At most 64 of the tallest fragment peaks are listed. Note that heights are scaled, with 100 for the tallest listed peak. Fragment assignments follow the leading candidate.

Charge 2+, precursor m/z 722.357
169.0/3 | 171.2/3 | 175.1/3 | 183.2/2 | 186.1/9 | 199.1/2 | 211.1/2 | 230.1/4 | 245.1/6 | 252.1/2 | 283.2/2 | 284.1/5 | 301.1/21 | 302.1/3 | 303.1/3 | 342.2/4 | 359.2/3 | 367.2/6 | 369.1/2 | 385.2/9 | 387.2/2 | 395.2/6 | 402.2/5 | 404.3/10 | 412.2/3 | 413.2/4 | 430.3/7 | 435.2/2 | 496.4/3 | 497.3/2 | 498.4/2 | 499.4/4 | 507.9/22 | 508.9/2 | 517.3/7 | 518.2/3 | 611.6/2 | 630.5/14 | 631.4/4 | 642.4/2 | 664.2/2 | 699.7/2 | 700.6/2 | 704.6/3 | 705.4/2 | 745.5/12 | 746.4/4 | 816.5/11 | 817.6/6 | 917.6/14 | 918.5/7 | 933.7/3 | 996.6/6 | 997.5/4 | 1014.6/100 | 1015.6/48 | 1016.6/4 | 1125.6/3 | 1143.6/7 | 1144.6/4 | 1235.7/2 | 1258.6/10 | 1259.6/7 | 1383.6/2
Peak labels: y9 1014.6, y9 isotope 1015.6, y9++ 507.9, b3 301.1, y5 630.5, y8 917.6, y6 745.5, y7 816.5, y11 1258.6, y3 404.3, b2 186.1, y4 517.3, y10 1143.6, y8 isotope 918.5, y11 isotope 1259.6, b4 430.3, y9-H2O 996.6, y7 isotope 817.6, b3-NH3 284.1, a4 402.2, y6 isotope 746.4, b4-NH3 413.2, y5 isotope 631.4, y10 isotope 1144.6, b2-NH3 169.0, y1 175.1, y2 303.1, b4-H2O 412.2, y10-H2O 1125.6, y4 isotope 518.2, b3-H2O 283.2
Leading candidate: ANDEPTADLLTQR - 99%
Modifications: none; Molecular formula: C59H98N18O24; Calculated mass: 1442.7001 Da; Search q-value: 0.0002; Precursor neutral mass: 1442.699 Da; Residues whose order the peaks leave open: A1-N2

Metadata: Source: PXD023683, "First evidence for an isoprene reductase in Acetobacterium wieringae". Sample conditions: organism: enrichment culture (Acetobacterium wieringae and Comamonas sp.); material: cells; medium: H2/bicarbonate minimal medium; treatment: no isoprene; time: 10 days. Proteolytic enzyme: trypsin. Peptides were fragmented with HCD and the spectra were recorded on Orbitrap Fusion Lumos. MS2 resolution: low (0.5 m/z tolerance).